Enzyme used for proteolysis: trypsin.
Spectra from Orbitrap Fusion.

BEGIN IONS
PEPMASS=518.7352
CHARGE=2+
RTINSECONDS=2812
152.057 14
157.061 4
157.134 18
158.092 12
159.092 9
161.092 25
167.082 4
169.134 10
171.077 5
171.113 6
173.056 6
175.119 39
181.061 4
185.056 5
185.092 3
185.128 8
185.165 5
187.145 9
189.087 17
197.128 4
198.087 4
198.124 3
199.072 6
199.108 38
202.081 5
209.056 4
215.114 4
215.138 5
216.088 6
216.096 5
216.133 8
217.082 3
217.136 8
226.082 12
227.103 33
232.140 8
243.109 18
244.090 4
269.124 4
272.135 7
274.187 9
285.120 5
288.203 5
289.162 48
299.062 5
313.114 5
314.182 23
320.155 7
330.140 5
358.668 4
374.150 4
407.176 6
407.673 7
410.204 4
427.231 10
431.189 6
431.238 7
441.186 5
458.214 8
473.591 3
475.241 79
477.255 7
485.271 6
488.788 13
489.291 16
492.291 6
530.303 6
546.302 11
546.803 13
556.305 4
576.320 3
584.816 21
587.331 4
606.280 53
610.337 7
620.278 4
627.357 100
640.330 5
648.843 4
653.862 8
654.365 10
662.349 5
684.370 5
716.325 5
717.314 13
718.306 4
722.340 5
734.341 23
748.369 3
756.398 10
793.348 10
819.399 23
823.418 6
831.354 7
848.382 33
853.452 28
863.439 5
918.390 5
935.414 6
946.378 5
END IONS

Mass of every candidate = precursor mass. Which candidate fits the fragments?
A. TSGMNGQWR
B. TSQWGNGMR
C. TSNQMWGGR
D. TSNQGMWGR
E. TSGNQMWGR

Answer: C, TSNQMWGGR. b and y ions matched in the spectrum: 4 for A, 4 for B, 10 for C, 8 for D and 5 for E.

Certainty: near certain, 99%
Explained peaks: 158.09 [y1-NH3]; 159.09 [W immonium]; 161.09 [a2]; 171.08 [b2-H2O]; 175.12 [y1]; 189.09 [b2]; 215.11 [y2-NH3]; 232.14 [y2]; 272.14 [y3-NH3]; 285.12 [b3-H2O]; 289.16 [y3]; 330.14 [int. SNQ]; 374.15 [int. NQM]; 431.19 [b4]; 458.21 [y4-NH3]; 475.24 [y4]; 606.28 [y5]; 717.31 [y6-NH3]; 734.34 [y6]; 831.35 [y7-NH3]; 848.38 [y7]; 918.39 [y8-NH3]; 935.41 [y8]
Looks chimeric with: ALPEPVQQR (2+), giving 185.13 [b2]; 431.24 [y3]; 530.30 [y4]; 627.36 [y5]; 756.40 [y6]; 853.45 [y7]